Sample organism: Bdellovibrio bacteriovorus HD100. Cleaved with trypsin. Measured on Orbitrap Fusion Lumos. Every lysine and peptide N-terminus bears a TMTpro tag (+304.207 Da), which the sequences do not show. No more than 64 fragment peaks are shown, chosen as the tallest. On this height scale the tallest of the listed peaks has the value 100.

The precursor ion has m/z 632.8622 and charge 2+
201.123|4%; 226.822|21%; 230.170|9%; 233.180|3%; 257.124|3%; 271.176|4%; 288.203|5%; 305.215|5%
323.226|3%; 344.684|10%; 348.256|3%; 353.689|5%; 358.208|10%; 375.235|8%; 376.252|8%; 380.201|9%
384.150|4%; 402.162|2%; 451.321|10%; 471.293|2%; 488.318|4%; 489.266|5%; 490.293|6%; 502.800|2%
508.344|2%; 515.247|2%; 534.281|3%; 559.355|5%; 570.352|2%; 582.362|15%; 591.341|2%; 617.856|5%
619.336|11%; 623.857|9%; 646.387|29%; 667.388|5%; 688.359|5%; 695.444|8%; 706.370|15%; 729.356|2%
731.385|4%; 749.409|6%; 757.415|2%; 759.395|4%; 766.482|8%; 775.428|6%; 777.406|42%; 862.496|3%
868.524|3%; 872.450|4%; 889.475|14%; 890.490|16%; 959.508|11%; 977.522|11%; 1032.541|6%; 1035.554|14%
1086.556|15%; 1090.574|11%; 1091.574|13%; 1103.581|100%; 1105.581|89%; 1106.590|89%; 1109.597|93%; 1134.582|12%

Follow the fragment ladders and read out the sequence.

The precursor at m/z 632.8622, charge 2+, has a neutral mass of 1263.710 Da.

In the y series, reading runs from the C-terminus and begins at water plus a proton (19.018):
y2 288.203: +269.185 = a gap that could be L/I + R
y3 375.235: +87.032 = S
y4 488.318: +113.083 = L/I
y5 559.355: +71.037 = A
y6 646.387: +87.032 = S
y7 775.428: +129.041 = E
y8 889.475: +114.047 = N
From the last y ion to the whole peptide (MH+): 375.24 = A with the terminal +304.21

From a start of one proton (1.007), the b ions read from the N-terminal end:
b1 376.252: +375.245 = A with the terminal +304.21
b2 490.293: +114.041 = N
b3 619.336: +129.043 = E
b4 706.370: +87.034 = S
b5 777.406: +71.036 = A
b6 890.490: +113.084 = L/I
b7 977.522: +87.032 = S
Subtracting water and the last b ion from MH+: 269.18 = a gap that could be L/I + R

The steps fix ANESALS(269.185 Da), where a mass stands for residues that they leave open. L = Leu or Ile.

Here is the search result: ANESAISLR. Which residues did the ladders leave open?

LR weighs 269.185, for the gap of 269.185.
Calculated mass 1263.711 Da; observed 1263.710 Da.

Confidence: almost certain
Peak labels: y(2)-NH3 = 271.176, y(2) = 288.203, intact tag = 305.215, a(1) = 348.256, y(3)-NH3 = 358.208, y(3) = 375.235, b(1) = 376.252, int. NESA = 402.162, y(4)-NH3 = 471.293, y(4) = 488.318, b(2) = 490.293, y(5) = 559.355, a(3) = 591.341, b(3) = 619.336, precursor-H2O^2 = 623.857, y(6) = 646.387, b(4)-H2O = 688.359, b(4) = 706.370, a(5) = 749.409, y(7)-H2O = 757.415, b(5)-H2O = 759.395, y(7) = 775.428, b(5) = 777.406, a(6) = 862.496, y(8)-NH3 = 872.450, y(8) = 889.475, b(6) = 890.490, b(7)-H2O = 959.508, b(7) = 977.522